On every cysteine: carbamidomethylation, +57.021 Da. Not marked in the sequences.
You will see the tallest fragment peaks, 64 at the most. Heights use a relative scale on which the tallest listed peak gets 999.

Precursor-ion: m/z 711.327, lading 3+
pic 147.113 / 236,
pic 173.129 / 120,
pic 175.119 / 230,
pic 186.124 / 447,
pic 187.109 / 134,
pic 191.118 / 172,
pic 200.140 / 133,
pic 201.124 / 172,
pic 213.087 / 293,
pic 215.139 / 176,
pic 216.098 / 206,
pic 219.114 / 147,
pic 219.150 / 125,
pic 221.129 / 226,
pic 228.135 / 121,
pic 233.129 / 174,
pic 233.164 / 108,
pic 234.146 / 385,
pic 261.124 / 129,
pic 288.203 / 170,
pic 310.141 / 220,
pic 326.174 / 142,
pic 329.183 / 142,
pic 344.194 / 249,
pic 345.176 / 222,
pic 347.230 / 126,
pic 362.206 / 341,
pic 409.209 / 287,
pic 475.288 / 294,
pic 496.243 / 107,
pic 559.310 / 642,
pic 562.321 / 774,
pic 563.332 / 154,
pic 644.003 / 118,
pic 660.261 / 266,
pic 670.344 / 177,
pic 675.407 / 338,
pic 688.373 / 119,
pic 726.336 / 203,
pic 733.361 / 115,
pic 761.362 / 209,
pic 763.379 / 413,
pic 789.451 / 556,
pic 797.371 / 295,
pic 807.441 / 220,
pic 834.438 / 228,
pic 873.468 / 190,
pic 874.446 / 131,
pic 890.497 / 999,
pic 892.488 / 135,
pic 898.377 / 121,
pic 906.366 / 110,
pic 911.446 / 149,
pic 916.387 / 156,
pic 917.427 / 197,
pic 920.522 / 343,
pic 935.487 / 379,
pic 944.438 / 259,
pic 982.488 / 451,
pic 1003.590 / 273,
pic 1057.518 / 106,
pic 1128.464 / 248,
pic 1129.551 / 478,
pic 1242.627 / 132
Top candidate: PFNGEDYTCITFQPDLSK
Probability correct: 0.90
Other candidates: none in contention
Modifications: only the fixed ones; Chemical formula: C95H138N22O32S; Explained intensity: 18%; From protein: DNA topoisomerase 2-alpha (TOP2A, P11388); Position in protein: 208-225; Taxon: Homo sapiens; Order not shown by the fragments: P1-D6, Y7-I10, F12-Q13, P14-D15
Marked peaks:
ion	m/z
y5+	559.310
y2+	234.146
y8+	935.487
y7-NH3++	409.209
b6+	660.261
y1+	147.113
y7+	834.438
y6-NH3+	670.344
y3+	347.230
b8-H2O+	906.366

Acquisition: Biological source: Homo sapiens. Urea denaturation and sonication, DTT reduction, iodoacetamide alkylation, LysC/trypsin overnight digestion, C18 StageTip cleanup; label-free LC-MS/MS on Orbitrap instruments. Sample details: time: 3 h; method: label-free. The enzyme used for digestion was trypsin. Fragmentation was carried out by HCD.